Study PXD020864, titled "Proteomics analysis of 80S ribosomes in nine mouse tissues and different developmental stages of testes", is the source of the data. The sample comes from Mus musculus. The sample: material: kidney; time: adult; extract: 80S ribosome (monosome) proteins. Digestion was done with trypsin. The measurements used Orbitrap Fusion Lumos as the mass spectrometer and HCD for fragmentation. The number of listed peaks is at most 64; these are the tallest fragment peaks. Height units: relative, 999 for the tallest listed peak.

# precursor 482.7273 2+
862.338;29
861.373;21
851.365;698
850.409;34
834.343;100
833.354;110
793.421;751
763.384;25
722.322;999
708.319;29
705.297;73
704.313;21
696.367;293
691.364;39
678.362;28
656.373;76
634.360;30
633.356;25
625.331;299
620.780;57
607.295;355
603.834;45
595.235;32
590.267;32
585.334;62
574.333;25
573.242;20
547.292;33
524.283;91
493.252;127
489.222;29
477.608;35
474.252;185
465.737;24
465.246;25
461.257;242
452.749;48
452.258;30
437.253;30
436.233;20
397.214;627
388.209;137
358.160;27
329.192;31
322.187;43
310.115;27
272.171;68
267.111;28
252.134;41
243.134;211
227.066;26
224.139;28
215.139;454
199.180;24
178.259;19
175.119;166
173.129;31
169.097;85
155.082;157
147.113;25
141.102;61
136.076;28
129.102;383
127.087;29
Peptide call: IEDNGNFR (confident, 99%)
PTMs: none
Calculated mass: 963.4410 Da
Mass error: -1.0 ppm
Cleavages seen: 7 of 7
Measured neutral mass: 963.440 Da
Peaks accounted for: 175.12 is y1; 215.14 is a2; 243.13 is b2; 322.19 is y2; 358.16 is b3; 436.23 is y3; 493.25 is y4; 590.27 is y5-NH3; 607.30 is y5; 704.31 is y6-H2O; 705.30 is y6-NH3; 722.32 is y6; 833.35 is y7-H2O; 834.34 is y7-NH3; 851.37 is y7